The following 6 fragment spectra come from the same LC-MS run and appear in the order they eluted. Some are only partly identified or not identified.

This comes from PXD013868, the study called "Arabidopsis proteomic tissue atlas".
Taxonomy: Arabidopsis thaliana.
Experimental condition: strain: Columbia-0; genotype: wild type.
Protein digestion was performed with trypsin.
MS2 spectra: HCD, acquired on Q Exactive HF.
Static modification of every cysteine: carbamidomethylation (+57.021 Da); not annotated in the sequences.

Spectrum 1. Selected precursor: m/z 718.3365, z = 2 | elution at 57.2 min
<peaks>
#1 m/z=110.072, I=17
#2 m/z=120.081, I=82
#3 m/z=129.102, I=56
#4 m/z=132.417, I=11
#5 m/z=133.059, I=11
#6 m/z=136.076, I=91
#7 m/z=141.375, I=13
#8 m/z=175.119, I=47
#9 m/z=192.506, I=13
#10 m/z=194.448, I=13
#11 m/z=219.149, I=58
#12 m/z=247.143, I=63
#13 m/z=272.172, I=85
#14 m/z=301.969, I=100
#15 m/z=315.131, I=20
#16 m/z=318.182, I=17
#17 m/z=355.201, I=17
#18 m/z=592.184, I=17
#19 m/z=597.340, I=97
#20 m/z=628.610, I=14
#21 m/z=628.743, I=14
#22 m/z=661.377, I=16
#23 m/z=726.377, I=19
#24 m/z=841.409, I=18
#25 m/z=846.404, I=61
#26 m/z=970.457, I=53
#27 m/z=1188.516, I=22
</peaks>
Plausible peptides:
* VFAM[Oxidation]EDEPEVPR via the M+1 peak (confidence 99%)
Peak annotations:
<peaks>
#1 m/z=110.072, I=17 unknown
#2 m/z=120.081, I=82 imm. F
#3 m/z=129.102, I=56 unknown
#4 m/z=132.417, I=11 unknown
#5 m/z=133.059, I=11 unknown
#6 m/z=136.076, I=91 unknown
#7 m/z=141.375, I=13 unknown
#8 m/z=175.119, I=47 y1
#9 m/z=192.506, I=13 unknown
#10 m/z=194.448, I=13 unknown
#11 m/z=219.149, I=58 a2
#12 m/z=247.143, I=63 b2
#13 m/z=272.172, I=85 y2
#14 m/z=301.969, I=100 unknown
#15 m/z=315.131, I=20 unknown
#16 m/z=318.182, I=17 b3
#17 m/z=355.201, I=17 unknown
#18 m/z=592.184, I=17 unknown
#19 m/z=597.340, I=97 y5
#20 m/z=628.610, I=14 unknown
#21 m/z=628.743, I=14 unknown
#22 m/z=661.377, I=16 unknown
#23 m/z=726.377, I=19 y6
#24 m/z=841.409, I=18 y7
#25 m/z=846.404, I=61 unknown
#26 m/z=970.457, I=53 y8
#27 m/z=1188.516, I=22 y10
</peaks>

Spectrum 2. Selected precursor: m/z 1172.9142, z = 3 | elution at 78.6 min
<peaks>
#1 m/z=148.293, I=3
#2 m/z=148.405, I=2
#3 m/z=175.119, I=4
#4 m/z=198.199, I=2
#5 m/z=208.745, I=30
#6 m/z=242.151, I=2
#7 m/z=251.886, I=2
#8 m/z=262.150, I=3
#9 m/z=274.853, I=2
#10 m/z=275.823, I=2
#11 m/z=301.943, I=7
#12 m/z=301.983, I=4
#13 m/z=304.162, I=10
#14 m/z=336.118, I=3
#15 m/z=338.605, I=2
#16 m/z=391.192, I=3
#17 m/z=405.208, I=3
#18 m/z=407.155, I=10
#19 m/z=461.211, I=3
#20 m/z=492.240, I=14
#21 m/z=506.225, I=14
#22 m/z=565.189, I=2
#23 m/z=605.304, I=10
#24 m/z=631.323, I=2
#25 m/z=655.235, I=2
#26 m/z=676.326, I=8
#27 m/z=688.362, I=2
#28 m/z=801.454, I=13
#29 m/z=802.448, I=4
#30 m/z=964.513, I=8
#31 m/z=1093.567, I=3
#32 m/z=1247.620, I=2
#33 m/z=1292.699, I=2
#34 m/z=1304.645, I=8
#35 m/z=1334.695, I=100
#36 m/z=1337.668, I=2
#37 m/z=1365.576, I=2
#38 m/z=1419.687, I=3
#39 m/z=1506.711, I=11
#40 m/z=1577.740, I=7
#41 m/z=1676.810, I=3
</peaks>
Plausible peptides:
* APDPLPPYPASVKDGYAVVASDGPGEYPVITESR via the M+2 peak (confidence 90%)
Peak annotations:
<peaks>
#1 m/z=148.293, I=3 unknown
#2 m/z=148.405, I=2 unknown
#3 m/z=175.119, I=4 y1
#4 m/z=198.199, I=2 unknown
#5 m/z=208.745, I=30 unknown
#6 m/z=242.151, I=2 unknown
#7 m/z=251.886, I=2 unknown
#8 m/z=262.150, I=3 y2
#9 m/z=274.853, I=2 unknown
#10 m/z=275.823, I=2 unknown
#11 m/z=301.943, I=7 unknown
#12 m/z=301.983, I=4 unknown
#13 m/z=304.162, I=10 unknown
#14 m/z=336.118, I=3 internal DGY
#15 m/z=338.605, I=2 unknown
#16 m/z=391.192, I=3 y3
#17 m/z=405.208, I=3 unknown
#18 m/z=407.155, I=10 internal DGYA
#19 m/z=461.211, I=3 unknown
#20 m/z=492.240, I=14 y4
#21 m/z=506.225, I=14 unknown
#22 m/z=565.189, I=2 unknown
#23 m/z=605.304, I=10 unknown
#24 m/z=631.323, I=2 unknown
#25 m/z=655.235, I=2 unknown
#26 m/z=676.326, I=8 unknown
#27 m/z=688.362, I=2 b7
#28 m/z=801.454, I=13 y7
#29 m/z=802.448, I=4 unknown
#30 m/z=964.513, I=8 y8
#31 m/z=1093.567, I=3 y9
#32 m/z=1247.620, I=2 y11
#33 m/z=1292.699, I=2 unknown
#34 m/z=1304.645, I=8 y12
#35 m/z=1334.695, I=100 unknown
#36 m/z=1337.668, I=2 unknown
#37 m/z=1365.576, I=2 unknown
#38 m/z=1419.687, I=3 y13
#39 m/z=1506.711, I=11 y14
#40 m/z=1577.740, I=7 y15
#41 m/z=1676.810, I=3 y16
</peaks>

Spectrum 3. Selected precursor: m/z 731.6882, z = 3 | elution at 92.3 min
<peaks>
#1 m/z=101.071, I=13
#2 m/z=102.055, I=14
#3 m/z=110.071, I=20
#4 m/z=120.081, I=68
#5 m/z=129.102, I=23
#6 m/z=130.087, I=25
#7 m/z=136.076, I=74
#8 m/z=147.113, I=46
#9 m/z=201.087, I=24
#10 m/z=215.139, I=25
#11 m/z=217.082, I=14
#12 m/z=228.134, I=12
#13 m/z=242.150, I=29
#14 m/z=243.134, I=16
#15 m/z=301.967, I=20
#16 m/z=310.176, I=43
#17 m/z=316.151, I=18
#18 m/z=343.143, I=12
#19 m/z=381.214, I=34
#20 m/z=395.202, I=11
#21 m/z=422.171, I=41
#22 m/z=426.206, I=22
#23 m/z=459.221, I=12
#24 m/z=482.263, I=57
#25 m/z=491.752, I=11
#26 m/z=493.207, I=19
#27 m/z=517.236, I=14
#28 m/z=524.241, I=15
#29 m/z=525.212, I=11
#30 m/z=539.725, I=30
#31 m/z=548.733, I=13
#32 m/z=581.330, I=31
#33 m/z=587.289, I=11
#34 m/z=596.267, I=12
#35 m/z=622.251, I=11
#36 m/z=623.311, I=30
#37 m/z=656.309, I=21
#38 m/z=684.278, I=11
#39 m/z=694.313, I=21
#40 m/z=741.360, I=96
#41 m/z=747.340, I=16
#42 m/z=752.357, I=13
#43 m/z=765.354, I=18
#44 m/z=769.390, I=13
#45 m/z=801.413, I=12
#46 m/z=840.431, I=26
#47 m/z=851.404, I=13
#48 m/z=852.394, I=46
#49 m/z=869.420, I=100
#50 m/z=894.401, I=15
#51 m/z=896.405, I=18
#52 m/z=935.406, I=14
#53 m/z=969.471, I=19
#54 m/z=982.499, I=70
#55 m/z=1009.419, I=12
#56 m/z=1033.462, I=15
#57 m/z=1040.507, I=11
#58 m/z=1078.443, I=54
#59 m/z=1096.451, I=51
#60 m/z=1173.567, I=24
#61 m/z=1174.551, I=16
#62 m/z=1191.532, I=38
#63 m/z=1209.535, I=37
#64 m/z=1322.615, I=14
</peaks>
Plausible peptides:
* EENLHAAEDSLLQCVTAYK via the M+2 peak (confidence 99%)
Peak annotations:
<peaks>
#1 m/z=101.071, I=13 imm. Q
#2 m/z=102.055, I=14 a1
#3 m/z=110.071, I=20 imm. H
#4 m/z=120.081, I=68 unknown
#5 m/z=129.102, I=23 y1-H2O
#6 m/z=130.087, I=25 y1-NH3
#7 m/z=136.076, I=74 imm. Y
#8 m/z=147.113, I=46 y1
#9 m/z=201.087, I=24 internal AE
#10 m/z=215.139, I=25 unknown
#11 m/z=217.082, I=14 unknown
#12 m/z=228.134, I=12 internal NL
#13 m/z=242.150, I=29 internal LQ
#14 m/z=243.134, I=16 unknown
#15 m/z=301.967, I=20 unknown
#16 m/z=310.176, I=43 y2
#17 m/z=316.151, I=18 internal DSL
#18 m/z=343.143, I=12 unknown
#19 m/z=381.214, I=34 y3
#20 m/z=395.202, I=11 unknown
#21 m/z=422.171, I=41 unknown
#22 m/z=426.206, I=22 y7-H2O 2+
#23 m/z=459.221, I=12 unknown
#24 m/z=482.263, I=57 y4
#25 m/z=491.752, I=11 y8 2+
#26 m/z=493.207, I=19 unknown
#27 m/z=517.236, I=14 unknown
#28 m/z=524.241, I=15 unknown
#29 m/z=525.212, I=11 unknown
#30 m/z=539.725, I=30 b10-H2O 2+
#31 m/z=548.733, I=13 b10 2+
#32 m/z=581.330, I=31 y5
#33 m/z=587.289, I=11 unknown
#34 m/z=596.267, I=12 b11-H2O 2+
#35 m/z=622.251, I=11 unknown
#36 m/z=623.311, I=30 unknown
#37 m/z=656.309, I=21 unknown
#38 m/z=684.278, I=11 unknown
#39 m/z=694.313, I=21 b6
#40 m/z=741.360, I=96 y6
#41 m/z=747.340, I=16 b7-H2O
#42 m/z=752.357, I=13 unknown
#43 m/z=765.354, I=18 b7
#44 m/z=769.390, I=13 unknown
#45 m/z=801.413, I=12 unknown
#46 m/z=840.431, I=26 unknown
#47 m/z=851.404, I=13 y7-H2O
#48 m/z=852.394, I=46 y7-NH3
#49 m/z=869.420, I=100 y7
#50 m/z=894.401, I=15 b8
#51 m/z=896.405, I=18 unknown
#52 m/z=935.406, I=14 unknown
#53 m/z=969.471, I=19 unknown
#54 m/z=982.499, I=70 y8
#55 m/z=1009.419, I=12 b9
#56 m/z=1033.462, I=15 unknown
#57 m/z=1040.507, I=11 unknown
#58 m/z=1078.443, I=54 b10-H2O
#59 m/z=1096.451, I=51 b10
#60 m/z=1173.567, I=24 unknown
#61 m/z=1174.551, I=16 unknown
#62 m/z=1191.532, I=38 b11-H2O
#63 m/z=1209.535, I=37 b11
#64 m/z=1322.615, I=14 b12
</peaks>

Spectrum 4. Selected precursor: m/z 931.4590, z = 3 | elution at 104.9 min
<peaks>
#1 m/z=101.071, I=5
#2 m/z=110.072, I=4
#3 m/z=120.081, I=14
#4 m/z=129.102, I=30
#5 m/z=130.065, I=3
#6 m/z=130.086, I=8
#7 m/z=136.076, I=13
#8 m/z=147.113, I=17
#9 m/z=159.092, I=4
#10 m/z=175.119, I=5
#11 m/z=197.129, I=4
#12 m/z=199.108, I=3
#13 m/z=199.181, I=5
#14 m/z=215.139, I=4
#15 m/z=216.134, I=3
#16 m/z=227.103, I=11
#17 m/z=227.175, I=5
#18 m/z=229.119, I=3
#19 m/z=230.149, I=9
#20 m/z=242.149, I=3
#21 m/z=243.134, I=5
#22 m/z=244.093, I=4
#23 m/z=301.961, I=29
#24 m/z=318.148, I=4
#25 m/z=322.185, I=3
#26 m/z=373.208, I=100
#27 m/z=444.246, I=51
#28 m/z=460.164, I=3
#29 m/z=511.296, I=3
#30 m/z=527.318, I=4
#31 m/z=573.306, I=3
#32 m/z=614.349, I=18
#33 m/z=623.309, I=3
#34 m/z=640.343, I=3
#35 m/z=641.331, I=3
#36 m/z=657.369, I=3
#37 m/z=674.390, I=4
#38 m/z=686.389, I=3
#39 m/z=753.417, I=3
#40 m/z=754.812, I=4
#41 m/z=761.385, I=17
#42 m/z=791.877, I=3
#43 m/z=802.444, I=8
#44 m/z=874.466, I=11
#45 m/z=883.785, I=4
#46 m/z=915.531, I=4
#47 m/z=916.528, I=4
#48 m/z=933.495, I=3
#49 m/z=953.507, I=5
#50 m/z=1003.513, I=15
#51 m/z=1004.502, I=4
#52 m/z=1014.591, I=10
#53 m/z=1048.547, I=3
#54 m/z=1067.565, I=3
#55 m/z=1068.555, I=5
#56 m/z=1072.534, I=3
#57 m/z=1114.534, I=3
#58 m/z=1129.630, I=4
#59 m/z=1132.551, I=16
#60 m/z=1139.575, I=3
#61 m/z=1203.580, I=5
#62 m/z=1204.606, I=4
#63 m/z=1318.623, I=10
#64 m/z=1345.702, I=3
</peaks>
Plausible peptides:
* KTPSLFQLVDDTQDAEELM[Oxidation]GLAPEK via the M+1 peak (confidence 80%)
* KTPSLFQLVDDTQ[Deamidated]DAEELM[Oxidation]GLAPEK (confidence 20%)
Peak annotations under the best match:
<peaks>
#1 m/z=101.071, I=5 imm. Q
#2 m/z=110.072, I=4 unknown
#3 m/z=120.081, I=14 imm. F
#4 m/z=129.102, I=30 y1-H2O
#5 m/z=130.065, I=3 unknown
#6 m/z=130.086, I=8 y1-NH3
#7 m/z=136.076, I=13 unknown
#8 m/z=147.113, I=17 y1
#9 m/z=159.092, I=4 unknown
#10 m/z=175.119, I=5 unknown
#11 m/z=197.129, I=4 unknown
#12 m/z=199.108, I=3 b4-NH3 2+
#13 m/z=199.181, I=5 unknown
#14 m/z=215.139, I=4 internal EL-CO
#15 m/z=216.134, I=3 unknown
#16 m/z=227.103, I=11 internal PE
#17 m/z=227.175, I=5 unknown
#18 m/z=229.119, I=3 unknown
#19 m/z=230.149, I=9 b2
#20 m/z=242.149, I=3 internal QL
#21 m/z=243.134, I=5 internal EL
#22 m/z=244.093, I=4 internal QD
#23 m/z=301.961, I=29 unknown
#24 m/z=318.148, I=4 internal LM[Oxidation]G
#25 m/z=322.185, I=3 unknown
#26 m/z=373.208, I=100 y3
#27 m/z=444.246, I=51 y4
#28 m/z=460.164, I=3 internal DDTQ
#29 m/z=511.296, I=3 unknown
#30 m/z=527.318, I=4 b5
#31 m/z=573.306, I=3 internal PSLFQ
#32 m/z=614.349, I=18 y6
#33 m/z=623.309, I=3 unknown
#34 m/z=640.343, I=3 unknown
#35 m/z=641.331, I=3 unknown
#36 m/z=657.369, I=3 b6-NH3
#37 m/z=674.390, I=4 b6
#38 m/z=686.389, I=3 internal PSLFQL
#39 m/z=753.417, I=3 unknown
#40 m/z=754.812, I=4 unknown
#41 m/z=761.385, I=17 y7
#42 m/z=791.877, I=3 unknown
#43 m/z=802.444, I=8 b7
#44 m/z=874.466, I=11 y8
#45 m/z=883.785, I=4 unknown
#46 m/z=915.531, I=4 b8
#47 m/z=916.528, I=4 b8 isotope
#48 m/z=933.495, I=3 unknown
#49 m/z=953.507, I=5 unknown
#50 m/z=1003.513, I=15 y9
#51 m/z=1004.502, I=4 unknown
#52 m/z=1014.591, I=10 b9
#53 m/z=1048.547, I=3 unknown
#54 m/z=1067.565, I=3 unknown
#55 m/z=1068.555, I=5 y10-CH4SO
#56 m/z=1072.534, I=3 unknown
#57 m/z=1114.534, I=3 y10-H2O
#58 m/z=1129.630, I=4 b10
#59 m/z=1132.551, I=16 y10
#60 m/z=1139.575, I=3 unknown
#61 m/z=1203.580, I=5 y11
#62 m/z=1204.606, I=4 unknown
#63 m/z=1318.623, I=10 y12
#64 m/z=1345.702, I=3 b12
</peaks>

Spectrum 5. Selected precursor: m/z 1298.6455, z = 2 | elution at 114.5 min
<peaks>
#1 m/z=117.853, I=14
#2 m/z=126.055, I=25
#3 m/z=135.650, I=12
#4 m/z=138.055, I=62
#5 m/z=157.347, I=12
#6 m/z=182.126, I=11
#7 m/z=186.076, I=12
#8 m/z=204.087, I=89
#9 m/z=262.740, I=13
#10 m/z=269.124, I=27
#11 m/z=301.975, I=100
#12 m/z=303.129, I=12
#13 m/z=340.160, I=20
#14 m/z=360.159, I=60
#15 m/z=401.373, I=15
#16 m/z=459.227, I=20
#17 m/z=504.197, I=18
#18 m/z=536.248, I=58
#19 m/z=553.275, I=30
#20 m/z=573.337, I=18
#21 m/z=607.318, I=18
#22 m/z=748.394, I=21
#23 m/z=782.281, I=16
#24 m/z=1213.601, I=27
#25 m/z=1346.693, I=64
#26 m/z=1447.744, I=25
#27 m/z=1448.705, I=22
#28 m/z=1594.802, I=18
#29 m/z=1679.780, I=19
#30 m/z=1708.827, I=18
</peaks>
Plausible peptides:
* DMIVVGESGLFTPDDIAYVQAAGVK via the M+1 peak (confidence 90%)
Peak annotations:
<peaks>
#1 m/z=117.853, I=14 unknown
#2 m/z=126.055, I=25 unknown
#3 m/z=135.650, I=12 unknown
#4 m/z=138.055, I=62 unknown
#5 m/z=157.347, I=12 unknown
#6 m/z=182.126, I=11 unknown
#7 m/z=186.076, I=12 unknown
#8 m/z=204.087, I=89 unknown
#9 m/z=262.740, I=13 unknown
#10 m/z=269.124, I=27 unknown
#11 m/z=301.975, I=100 unknown
#12 m/z=303.129, I=12 unknown
#13 m/z=340.160, I=20 unknown
#14 m/z=360.159, I=60 b3
#15 m/z=401.373, I=15 unknown
#16 m/z=459.227, I=20 b4
#17 m/z=504.197, I=18 unknown
#18 m/z=536.248, I=58 unknown
#19 m/z=553.275, I=30 unknown
#20 m/z=573.337, I=18 y6
#21 m/z=607.318, I=18 unknown
#22 m/z=748.394, I=21 unknown
#23 m/z=782.281, I=16 unknown
#24 m/z=1213.601, I=27 unknown
#25 m/z=1346.693, I=64 unknown
#26 m/z=1447.744, I=25 y14
#27 m/z=1448.705, I=22 unknown
#28 m/z=1594.802, I=18 y15
#29 m/z=1679.780, I=19 unknown
#30 m/z=1708.827, I=18 unknown
</peaks>

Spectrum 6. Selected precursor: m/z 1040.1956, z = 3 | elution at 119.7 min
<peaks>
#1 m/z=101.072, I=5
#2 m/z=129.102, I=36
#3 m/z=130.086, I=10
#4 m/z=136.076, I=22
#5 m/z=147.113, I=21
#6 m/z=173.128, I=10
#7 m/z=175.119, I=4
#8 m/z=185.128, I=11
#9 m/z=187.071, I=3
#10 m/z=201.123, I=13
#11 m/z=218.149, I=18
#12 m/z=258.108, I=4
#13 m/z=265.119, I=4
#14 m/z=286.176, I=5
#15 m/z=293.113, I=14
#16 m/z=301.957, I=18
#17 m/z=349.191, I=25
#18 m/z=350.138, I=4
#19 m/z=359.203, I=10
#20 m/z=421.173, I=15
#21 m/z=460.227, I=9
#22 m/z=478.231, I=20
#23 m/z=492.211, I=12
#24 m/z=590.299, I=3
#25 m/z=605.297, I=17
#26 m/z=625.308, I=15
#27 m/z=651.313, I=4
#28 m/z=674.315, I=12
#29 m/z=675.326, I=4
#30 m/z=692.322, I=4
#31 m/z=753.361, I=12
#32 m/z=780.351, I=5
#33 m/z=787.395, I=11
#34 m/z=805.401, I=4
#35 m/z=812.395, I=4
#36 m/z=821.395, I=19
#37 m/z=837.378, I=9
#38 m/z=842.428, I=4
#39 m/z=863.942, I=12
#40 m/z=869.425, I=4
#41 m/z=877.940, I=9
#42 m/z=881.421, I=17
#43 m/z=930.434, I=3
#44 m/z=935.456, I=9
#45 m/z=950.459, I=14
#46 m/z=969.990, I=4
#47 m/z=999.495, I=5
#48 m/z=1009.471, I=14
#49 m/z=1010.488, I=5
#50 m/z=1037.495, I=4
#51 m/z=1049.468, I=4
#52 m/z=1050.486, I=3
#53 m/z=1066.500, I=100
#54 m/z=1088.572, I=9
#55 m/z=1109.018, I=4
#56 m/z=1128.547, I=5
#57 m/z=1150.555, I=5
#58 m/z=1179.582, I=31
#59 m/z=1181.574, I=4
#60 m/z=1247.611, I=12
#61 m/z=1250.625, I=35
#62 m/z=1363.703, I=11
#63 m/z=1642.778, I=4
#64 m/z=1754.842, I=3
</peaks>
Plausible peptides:
* YEQALSIKPDFYEGLLALGQQQFEMAK via the M+1 peak (confidence 99%)
Peak annotations:
<peaks>
#1 m/z=101.072, I=5 imm. Q
#2 m/z=129.102, I=36 y1-H2O
#3 m/z=130.086, I=10 y1-NH3
#4 m/z=136.076, I=22 imm. Y
#5 m/z=147.113, I=21 y1
#6 m/z=173.128, I=10 unknown
#7 m/z=175.119, I=4 unknown
#8 m/z=185.128, I=11 internal AL
#9 m/z=187.071, I=3 internal EG
#10 m/z=201.123, I=13 y2-NH3
#11 m/z=218.149, I=18 y2
#12 m/z=258.108, I=4 internal EQ
#13 m/z=265.119, I=4 a2
#14 m/z=286.176, I=5 unknown
#15 m/z=293.113, I=14 b2
#16 m/z=301.957, I=18 unknown
#17 m/z=349.191, I=25 y3
#18 m/z=350.138, I=4 internal YEG
#19 m/z=359.203, I=10 unknown
#20 m/z=421.173, I=15 b3
#21 m/z=460.227, I=9 y4-H2O
#22 m/z=478.231, I=20 y4
#23 m/z=492.211, I=12 b4
#24 m/z=590.299, I=3 y10 2+
#25 m/z=605.297, I=17 b5
#26 m/z=625.308, I=15 y5
#27 m/z=651.313, I=4 unknown
#28 m/z=674.315, I=12 b6-H2O
#29 m/z=675.326, I=4 unknown
#30 m/z=692.322, I=4 b6
#31 m/z=753.361, I=12 y6
#32 m/z=780.351, I=5 unknown
#33 m/z=787.395, I=11 b7-H2O
#34 m/z=805.401, I=4 b7
#35 m/z=812.395, I=4 b14-H2O 2+
#36 m/z=821.395, I=19 b14 2+
#37 m/z=837.378, I=9 unknown
#38 m/z=842.428, I=4 unknown
#39 m/z=863.942, I=12 unknown
#40 m/z=869.425, I=4 b15-NH3 2+
#41 m/z=877.940, I=9 b15 2+
#42 m/z=881.421, I=17 y7
#43 m/z=930.434, I=3 unknown
#44 m/z=935.456, I=9 unknown
#45 m/z=950.459, I=14 unknown
#46 m/z=969.990, I=4 b17 2+
#47 m/z=999.495, I=5 unknown
#48 m/z=1009.471, I=14 y8
#49 m/z=1010.488, I=5 unknown
#50 m/z=1037.495, I=4 unknown
#51 m/z=1049.468, I=4 y9-NH3
#52 m/z=1050.486, I=3 unknown
#53 m/z=1066.500, I=100 y9
#54 m/z=1088.572, I=9 unknown
#55 m/z=1109.018, I=4 unknown
#56 m/z=1128.547, I=5 b10-NH3
#57 m/z=1150.555, I=5 unknown
#58 m/z=1179.582, I=31 y10
#59 m/z=1181.574, I=4 unknown
#60 m/z=1247.611, I=12 unknown
#61 m/z=1250.625, I=35 y11
#62 m/z=1363.703, I=11 y12
#63 m/z=1642.778, I=4 unknown
#64 m/z=1754.842, I=3 b15
</peaks>